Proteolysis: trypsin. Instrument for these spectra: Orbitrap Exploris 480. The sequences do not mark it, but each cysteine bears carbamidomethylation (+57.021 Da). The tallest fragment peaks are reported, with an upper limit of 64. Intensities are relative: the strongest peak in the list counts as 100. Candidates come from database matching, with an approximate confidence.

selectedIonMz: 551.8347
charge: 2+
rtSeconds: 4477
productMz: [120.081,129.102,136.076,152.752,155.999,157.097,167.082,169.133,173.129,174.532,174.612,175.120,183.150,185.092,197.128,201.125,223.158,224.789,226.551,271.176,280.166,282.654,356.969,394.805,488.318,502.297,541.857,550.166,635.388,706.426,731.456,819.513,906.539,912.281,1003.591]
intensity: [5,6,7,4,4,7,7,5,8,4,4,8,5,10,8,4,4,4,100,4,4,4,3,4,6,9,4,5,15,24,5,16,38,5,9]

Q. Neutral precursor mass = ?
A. Using (m/z − 1.00728) × 2, the mass is 1101.655 Da.

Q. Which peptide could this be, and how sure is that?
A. VPSLAFTVLR [confident, 99%]

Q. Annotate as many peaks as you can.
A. 120.081 is immonium F | 157.097 is PS-CO internal | 167.082 is PS-H2O internal | 169.133 is a2 | 173.129 is SL-CO internal | 175.120 is y1 | 185.092 is PS internal | 197.128 is b2 | 201.125 is SL internal | 271.176 is y2-NH3 | 488.318 is y4 | 502.297 is y9 2+ | 635.388 is y5 | 706.426 is y6 | 819.513 is y7 | 906.539 is y8 | 1003.591 is y9

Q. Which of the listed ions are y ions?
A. y1, y4, y5, y6, y7, y8 and y9.

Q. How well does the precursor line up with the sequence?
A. The calculated m/z equals 551.8346; accordingly, the error equals +0.2 ppm.

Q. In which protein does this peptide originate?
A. Peptidase M20 dimerisation domain-containing protein (FOMPIDRAFT_1029237, S8EDK5, Fomitopsis schrenkii), residues 283 to 292.